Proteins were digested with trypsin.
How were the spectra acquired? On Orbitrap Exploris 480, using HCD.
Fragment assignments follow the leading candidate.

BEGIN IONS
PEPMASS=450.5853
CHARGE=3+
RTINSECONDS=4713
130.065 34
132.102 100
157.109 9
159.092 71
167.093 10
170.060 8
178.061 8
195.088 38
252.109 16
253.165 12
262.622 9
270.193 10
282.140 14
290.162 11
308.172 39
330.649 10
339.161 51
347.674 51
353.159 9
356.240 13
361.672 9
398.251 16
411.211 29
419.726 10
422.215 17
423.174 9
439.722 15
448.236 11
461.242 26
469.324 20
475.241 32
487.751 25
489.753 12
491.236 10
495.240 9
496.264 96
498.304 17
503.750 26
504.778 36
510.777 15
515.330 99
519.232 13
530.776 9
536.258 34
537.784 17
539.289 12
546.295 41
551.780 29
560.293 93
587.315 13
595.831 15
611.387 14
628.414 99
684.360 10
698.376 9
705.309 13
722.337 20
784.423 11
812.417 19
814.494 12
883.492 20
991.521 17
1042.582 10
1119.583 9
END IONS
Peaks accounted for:
132.10 y1 +L
515.33 y4 +RQV
628.41 y5 +L
814.49 y6 +W
1042.58 y8 +NN
308.17 b3 +LGH
422.22 b4 +N
536.26 b5 +N
722.34 b6 +W
361.67 b6²⁺
991.52 b8 +LR
496.26 b8²⁺
1119.58 b9 +Q
560.29 b9²⁺
498.30 y4-NH3
611.39 y5-NH3
290.16 b3-H2O
519.23 b5-NH3
705.31 b6-NH3
353.16 b6-NH3²⁺
487.75 b8-NH3²⁺
551.78 b9-NH3²⁺
167.09 int GH-CO
195.09 int GH
252.11 int HN
270.19 int LR
398.25 int LRQ
423.17 int GHNN
159.09 Imm-W
Peptide: LGHNNWLRQVL
Reliability: almost certain
Chemical formula: C61H96N20O15; Calculated monoisotopic mass: 1348.7364 Da; Precursor mass error: -1.7 ppm; Matched intensity: 60%; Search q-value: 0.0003; Measured neutral mass: 1348.734 Da; Stretches of unproven order: L1-H3